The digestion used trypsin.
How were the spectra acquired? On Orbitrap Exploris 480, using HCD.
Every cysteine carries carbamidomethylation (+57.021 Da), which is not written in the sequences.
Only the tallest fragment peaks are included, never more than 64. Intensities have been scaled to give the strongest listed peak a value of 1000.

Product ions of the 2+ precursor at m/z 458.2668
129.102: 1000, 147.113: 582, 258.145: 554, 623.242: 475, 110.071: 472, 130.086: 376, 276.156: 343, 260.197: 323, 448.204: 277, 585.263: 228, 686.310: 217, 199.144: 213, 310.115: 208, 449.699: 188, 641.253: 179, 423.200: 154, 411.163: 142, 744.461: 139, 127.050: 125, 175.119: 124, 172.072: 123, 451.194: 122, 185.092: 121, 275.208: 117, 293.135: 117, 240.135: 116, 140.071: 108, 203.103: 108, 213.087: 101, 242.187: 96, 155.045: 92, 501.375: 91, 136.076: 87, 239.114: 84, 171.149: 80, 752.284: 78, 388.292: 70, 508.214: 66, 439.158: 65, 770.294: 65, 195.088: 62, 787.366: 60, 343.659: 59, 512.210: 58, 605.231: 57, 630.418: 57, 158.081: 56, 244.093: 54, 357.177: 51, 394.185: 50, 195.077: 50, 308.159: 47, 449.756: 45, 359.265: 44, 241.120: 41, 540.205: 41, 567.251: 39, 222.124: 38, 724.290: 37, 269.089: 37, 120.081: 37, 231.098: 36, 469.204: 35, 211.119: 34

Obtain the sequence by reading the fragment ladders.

Precursor at m/z 458.2668 and 2+, hence neutral mass 914.519 Da.

The y series is read from the C-terminus and starts from water plus a proton (19.018):
y1 147.113: +128.095 = K
y2 275.208: +128.095 = K
y3 388.292: +113.084 = L/I
y4 501.375: +113.083 = L/I
y5 630.418: +129.043 = E
y6 744.461: +114.043 = N
Step from the last y ion to MH+: 171.07 = maybe G + N; order not shown

So far the sequence reads [gap 171.07]NELLKK, with masses in place of the unread parts. Leu and Ile weigh the same, so both are written L.

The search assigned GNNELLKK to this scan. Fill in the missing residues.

The gap of 171.07 is GN, calculated 171.064.
Calculated mass 914.519 Da; observed 914.519 Da.

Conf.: 99%
What each peak is: 129.102 (y1-H2O), 147.113 (y1), 130.086 (y1-NH3), 744.461 (y6), 172.072 (b2), 275.208 (y2), 155.045 (b2-NH3), 501.375 (y4), 388.292 (y3), 630.418 (y5), 449.756 (p-NH3^2), 269.089 (b3-NH3)